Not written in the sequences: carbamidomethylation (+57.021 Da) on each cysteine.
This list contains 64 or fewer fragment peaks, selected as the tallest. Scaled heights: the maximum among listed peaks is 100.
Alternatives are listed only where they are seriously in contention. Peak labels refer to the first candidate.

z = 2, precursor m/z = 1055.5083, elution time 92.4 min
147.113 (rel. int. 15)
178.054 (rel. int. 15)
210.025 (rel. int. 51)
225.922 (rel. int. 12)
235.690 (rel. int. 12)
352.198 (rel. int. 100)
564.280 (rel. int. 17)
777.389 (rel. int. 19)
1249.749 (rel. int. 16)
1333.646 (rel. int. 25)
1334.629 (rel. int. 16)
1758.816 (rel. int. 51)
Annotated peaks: 147.113: y1, 1758.816: y17, 352.198: b3, 564.280: b5, 777.389: b7
Best match: TLHPDVNPSPTAAEDFAEAK [60%]

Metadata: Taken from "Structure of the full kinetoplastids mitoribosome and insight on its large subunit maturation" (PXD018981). The study's record names Leishmania tarentolae and Trypanosoma cruzi cruzi. Proteins were proteolysed with trypsin. Instrument: Q Exactive, HCD.